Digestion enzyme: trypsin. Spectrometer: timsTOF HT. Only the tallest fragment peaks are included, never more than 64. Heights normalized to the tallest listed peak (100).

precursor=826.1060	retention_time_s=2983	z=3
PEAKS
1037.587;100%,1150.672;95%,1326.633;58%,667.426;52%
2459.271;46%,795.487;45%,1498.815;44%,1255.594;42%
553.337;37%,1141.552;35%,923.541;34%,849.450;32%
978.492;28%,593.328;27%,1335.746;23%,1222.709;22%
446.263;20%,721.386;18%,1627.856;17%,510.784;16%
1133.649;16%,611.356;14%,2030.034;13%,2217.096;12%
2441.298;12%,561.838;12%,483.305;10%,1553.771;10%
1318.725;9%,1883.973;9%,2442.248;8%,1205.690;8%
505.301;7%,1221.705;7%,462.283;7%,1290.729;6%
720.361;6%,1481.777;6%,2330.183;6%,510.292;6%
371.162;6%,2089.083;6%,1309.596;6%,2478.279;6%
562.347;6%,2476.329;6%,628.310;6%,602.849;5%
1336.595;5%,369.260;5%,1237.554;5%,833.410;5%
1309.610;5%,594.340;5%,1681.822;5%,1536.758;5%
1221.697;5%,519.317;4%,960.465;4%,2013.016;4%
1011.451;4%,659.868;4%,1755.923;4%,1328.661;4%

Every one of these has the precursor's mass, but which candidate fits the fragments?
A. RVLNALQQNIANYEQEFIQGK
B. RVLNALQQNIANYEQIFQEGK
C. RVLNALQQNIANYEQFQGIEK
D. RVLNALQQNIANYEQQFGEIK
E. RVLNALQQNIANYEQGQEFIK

D. The b and y ion matches total 25 for A, 25 for B, 26 for C, 28 for D and 26 for E.

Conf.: 0.99
What each peak is:
b9: 1037.59
b10: 1150.67
y11: 1326.63
b6: 667.43
b7: 795.49
b13: 1498.82
y10: 1255.59
y9: 1141.55
b8: 923.54
y7: 849.45
y8: 978.49
y5: 593.33
b12: 1335.75
y4: 446.26
y6: 721.39
b14: 1627.86
b9-NH3^2: 510.78
b10-NH3: 1133.65
b11^2: 611.36
b19: 2217.10
b4: 483.31
y13: 1553.77
b12-NH3: 1318.73
b16: 1883.97
b11: 1221.71
y12^2: 720.36
b13-NH3: 1481.78
b20: 2330.18
b9-H2O^2: 510.29
y10^2: 628.31
b11-NH3^2: 602.85
b3: 369.26
y11-NH3: 1309.61
y14: 1681.82
y8-H2O: 960.47
b17-H2O: 2013.02
b12-NH3^2: 659.87
b15: 1755.92